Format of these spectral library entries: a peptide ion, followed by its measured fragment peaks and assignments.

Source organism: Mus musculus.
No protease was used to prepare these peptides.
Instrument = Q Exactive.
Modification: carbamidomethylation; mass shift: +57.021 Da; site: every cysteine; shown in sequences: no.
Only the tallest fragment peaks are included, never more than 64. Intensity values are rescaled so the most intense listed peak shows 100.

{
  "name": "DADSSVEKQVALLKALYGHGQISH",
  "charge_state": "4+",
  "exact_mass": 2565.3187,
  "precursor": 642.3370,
  "ions": [[101.070, 4, "imm(Q)"], [102.055, 5, "imm(E)"], [104.053, 3], [110.071, 18, "imm(H)"], [116.071, 3], [120.081, 31], [129.102, 38], [132.102, 2], [136.075, 29, "imm(Y)"], [141.065, 3], [156.076, 14, "y1"], [159.076, 17, "a2"], [159.091, 11], [166.086, 5], [169.133, 2], [171.112, 2], [173.128, 3], [183.113, 2], [183.149, 3], [187.071, 10, "b2"], [199.179, 3], [200.139, 2], [201.122, 4], [215.139, 4], [228.134, 4], [229.118, 3], [229.154, 5], [233.165, 4], [240.134, 3], [243.108, 5, "y2"], [253.128, 2], [259.121, 3], [261.159, 2], [302.096, 4, "b3"], [369.246, 2], [415.194, 3], [482.235, 3], [542.276, 2], [550.959, 3], [633.334, 3], [662.349, 4, "y12^2"], [686.396, 4], [718.898, 2, "y13^2"], [727.077, 4], [735.352, 5, "y7"], [754.423, 5, "y14^2"], [758.405, 3], [766.405, 3], [785.415, 2], [813.407, 2], [825.929, 3], [898.406, 4, "y8"], [899.426, 2], [969.929, 2], [1011.503, 2, "y9"], [1081.534, 10], [1210.630, 9, "y11"], [1349.724, 6], [1405.746, 5], [2091.147, 4, "y19"], [2265.219, 7, "y21"], [2380.247, 35, "y22"], [2548.292, 10], [2566.306, 100, "precursor"]]
}
Chance of being right: 99%